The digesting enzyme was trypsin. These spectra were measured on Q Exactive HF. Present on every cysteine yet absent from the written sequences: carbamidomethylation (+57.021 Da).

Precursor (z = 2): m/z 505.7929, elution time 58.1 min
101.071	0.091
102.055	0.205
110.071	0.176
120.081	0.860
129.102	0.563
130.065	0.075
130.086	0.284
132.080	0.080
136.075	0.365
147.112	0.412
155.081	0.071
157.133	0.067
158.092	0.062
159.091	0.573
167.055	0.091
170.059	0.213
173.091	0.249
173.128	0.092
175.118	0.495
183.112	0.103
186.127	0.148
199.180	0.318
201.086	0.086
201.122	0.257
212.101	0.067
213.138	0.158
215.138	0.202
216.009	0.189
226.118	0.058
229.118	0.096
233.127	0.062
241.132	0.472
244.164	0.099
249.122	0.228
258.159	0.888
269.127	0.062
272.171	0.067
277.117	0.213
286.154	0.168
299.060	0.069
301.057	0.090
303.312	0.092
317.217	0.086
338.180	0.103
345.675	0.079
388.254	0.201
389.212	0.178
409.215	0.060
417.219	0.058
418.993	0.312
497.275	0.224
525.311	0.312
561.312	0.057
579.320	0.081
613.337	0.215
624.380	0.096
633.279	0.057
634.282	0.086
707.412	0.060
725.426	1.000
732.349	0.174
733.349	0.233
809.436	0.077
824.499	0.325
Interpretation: WVTVHAGLK, very strong
Precursor error: +0.3 ppm | Measured neutral mass: 1009.571 Da
Ion assignments: 110.071 is imm. H, 129.102 is y1-H2O, 130.086 is y1-NH3, 147.112 is y1, 159.091 is imm. W, 258.159 is a2, 286.154 is b2, 317.217 is y3, 338.180 is int TVH, 388.254 is y4, 409.215 is int TVHA, 497.275 is p-NH3++, 525.311 is y5, 624.380 is y6, 707.412 is y7-H2O, 725.426 is y7, 824.499 is y8